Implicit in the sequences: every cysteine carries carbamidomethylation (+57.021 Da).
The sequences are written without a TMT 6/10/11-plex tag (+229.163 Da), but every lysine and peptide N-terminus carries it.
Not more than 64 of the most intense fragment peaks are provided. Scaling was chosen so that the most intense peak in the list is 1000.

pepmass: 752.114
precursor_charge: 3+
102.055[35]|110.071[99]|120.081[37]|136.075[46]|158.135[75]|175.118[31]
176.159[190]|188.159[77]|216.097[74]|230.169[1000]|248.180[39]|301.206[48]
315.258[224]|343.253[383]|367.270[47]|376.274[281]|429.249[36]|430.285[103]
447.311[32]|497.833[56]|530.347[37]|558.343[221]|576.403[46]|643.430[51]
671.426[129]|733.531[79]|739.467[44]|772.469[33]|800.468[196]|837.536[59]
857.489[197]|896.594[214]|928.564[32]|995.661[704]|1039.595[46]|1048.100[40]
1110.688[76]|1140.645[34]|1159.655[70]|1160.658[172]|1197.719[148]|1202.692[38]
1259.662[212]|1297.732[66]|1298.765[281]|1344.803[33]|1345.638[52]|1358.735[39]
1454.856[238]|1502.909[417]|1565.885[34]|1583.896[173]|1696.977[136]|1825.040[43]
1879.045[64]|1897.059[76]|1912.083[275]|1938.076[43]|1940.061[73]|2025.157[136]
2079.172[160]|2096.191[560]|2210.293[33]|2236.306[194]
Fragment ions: 376.274 y1 +K | 733.531 y2 +K | 367.270 y2++ | 896.594 y3 +Y | 995.661 y4 +V | 1110.688 y5 +D | 1197.719 y6 +S | 1298.765 y7 +T | 1454.856 y9 +GV | 1583.896 y10 +E | 1696.977 y11 +L | 1825.040 y12 +Q | 1912.083 y13 +S | 343.253 b1 +L | 430.285 b2 +S | 558.343 b3 +Q | 671.426 b4 +L | 800.468 b5 +E | 857.489 b6 +G | 1259.662 b10 | 1358.735 b11 +V | 1879.045 b13 +YK | 1565.885 y10-H2O | 1039.595 b8-H2O | 315.258 a1 | 530.347 a3 | 643.430 a4 | 772.469 a5 | 216.097 internal SQ | 102.055 imm. E | 136.075 imm. Y | 230.169 whole tag
Call: LSQLEGVTSDVYKK
How sure: high, 99%
Other contenders: -
PTMs: only the fixed ones; Calculated monoisotopic mass: 2253.3189 Da; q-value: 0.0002; From protein: Vacuolar protein sorting-associated protein 35 (NEMVEDRAFT_v1g161846, A7RRD4); Taxon: Nematostella vectensis

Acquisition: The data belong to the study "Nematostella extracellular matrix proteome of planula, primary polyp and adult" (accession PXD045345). This sample is of Nematostella vectensis origin. Digestion: trypsin. Measured on Q Exactive.